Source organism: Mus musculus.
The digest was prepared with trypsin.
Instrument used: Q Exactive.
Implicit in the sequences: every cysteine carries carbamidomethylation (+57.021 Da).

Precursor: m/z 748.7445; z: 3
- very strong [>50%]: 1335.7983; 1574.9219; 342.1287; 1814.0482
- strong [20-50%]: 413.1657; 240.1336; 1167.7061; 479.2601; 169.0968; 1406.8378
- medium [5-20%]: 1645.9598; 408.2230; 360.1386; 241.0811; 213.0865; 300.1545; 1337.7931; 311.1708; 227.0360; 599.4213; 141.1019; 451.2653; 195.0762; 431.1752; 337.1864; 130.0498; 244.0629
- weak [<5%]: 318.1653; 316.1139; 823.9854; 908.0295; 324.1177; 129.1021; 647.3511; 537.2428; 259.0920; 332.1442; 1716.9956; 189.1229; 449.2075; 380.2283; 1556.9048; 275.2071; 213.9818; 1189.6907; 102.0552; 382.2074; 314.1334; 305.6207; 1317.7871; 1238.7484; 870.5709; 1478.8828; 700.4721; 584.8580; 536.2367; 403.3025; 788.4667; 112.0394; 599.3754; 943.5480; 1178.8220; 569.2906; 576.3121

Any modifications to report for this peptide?
Yes. The peptide carries the following: acetylation on the N-terminus and acetylation on K16.

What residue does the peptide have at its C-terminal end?
Lysine, written K.

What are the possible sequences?
(+42.01)-SETAPAAPAAPAPAEK(+42.01)TPVKKK
Confidence: 99%

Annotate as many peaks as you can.
275.2071	y2
403.3025	y3
599.4213	y5
700.4721	y6
870.5709	y7
1167.7061	y10
1238.7484	y11
1335.7983	y12
1406.8378	y13
1574.9219	y15
1645.9598	y16
1716.9956	y17
1814.0482	y18
130.0498	b1
259.0920	b2
360.1386	b3
431.1752	b4
129.1021	y1-H2O
1317.7871	y12-H2O
1556.9048	y15-H2O
241.0811	b2-H2O
342.1287	b3-H2O
413.1657	b4-H2O
102.0552	a1
332.1442	a3
141.1019	int(AP-CO)
169.0968	int(AP)
240.1336	int(APA)
300.1545	int(EK(+42.01))
311.1708	int(APAA)
337.1864	int(PAAP)
408.2230	int(PAAPA)
479.2601	int(PAAPAA)
569.2906	int(PAEK(+42.01)T)

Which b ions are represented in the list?
b1, b2, b3 and b4.

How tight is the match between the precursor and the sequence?
By calculation the m/z is 748.7460, which means an error of -2.0 ppm.